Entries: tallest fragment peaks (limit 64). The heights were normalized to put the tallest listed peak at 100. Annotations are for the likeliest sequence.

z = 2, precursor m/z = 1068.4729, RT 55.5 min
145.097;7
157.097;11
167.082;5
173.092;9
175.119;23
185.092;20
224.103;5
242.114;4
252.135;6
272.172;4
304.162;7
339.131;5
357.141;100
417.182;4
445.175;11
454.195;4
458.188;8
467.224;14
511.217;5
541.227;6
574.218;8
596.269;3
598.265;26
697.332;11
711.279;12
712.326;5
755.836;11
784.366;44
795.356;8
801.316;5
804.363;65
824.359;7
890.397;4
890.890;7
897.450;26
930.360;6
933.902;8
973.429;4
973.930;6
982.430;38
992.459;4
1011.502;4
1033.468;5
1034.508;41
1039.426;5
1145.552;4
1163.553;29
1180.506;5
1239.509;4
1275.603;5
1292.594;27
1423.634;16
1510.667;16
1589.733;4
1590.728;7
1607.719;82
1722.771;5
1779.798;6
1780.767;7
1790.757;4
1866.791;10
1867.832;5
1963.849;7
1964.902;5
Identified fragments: {"y1": 175.119, "y2": 304.162, "y3": 467.224, "y4": 598.265, "y5": 697.332, "y6": 784.366, "y7": 897.450, "y8": 1034.508, "y9": 1163.553, "y10": 1292.594, "y11": 1423.634, "y11++": 712.326, "y12": 1510.667, "y12++": 755.836, "y13": 1607.719, "y13++": 804.363, "y16": 1866.791, "y16++": 933.902, "y17": 1963.849, "y17++": 982.430, "b2": 173.092, "y13-H2O++": 795.356, "y17-H2O++": 973.429, "b3-H2O": 252.135, "b6-H2O": 511.217, "a2": 145.097, "int(PS-CO)": 157.097, "int(PS-H2O)": 167.082, "int(PS)": 185.092, "int(PSG-H2O)": 224.103, "int(PSG)": 242.114, "int(PSGD)": 357.141, "int(PSME)": 445.175, "int(PSGDP)": 454.195, "int(PSGDPS)": 541.227, "int(PSMEE)": 574.218, "int(PSMEEH)": 711.279, "y17-H2O++ isotope": 973.930}
Proposed peptide: ATPSGDPSMEEHLSVMYER (very high, 99%)
Modifications: none; Chemical formula: C89H138N24O33S2; Theoretical neutral mass: 2134.9300 Da; Precursor error: +0.6 ppm; Bond coverage: 15 of 18; Protein's organism: Homo sapiens; Measured neutral mass: 2134.931 Da; Order taken from the database: A1-T2, S4-D6

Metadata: The sample derives from Homo sapiens. Recorded for this sample: clinical group: histologically normal; time: adult; material: frontal cortex; extract: basic reversed-phase peptide fractionation; method: basic reversed-phase fractionation, LTQ Orbitrap Elite; fraction: 02. Which fragmentation method? HCD.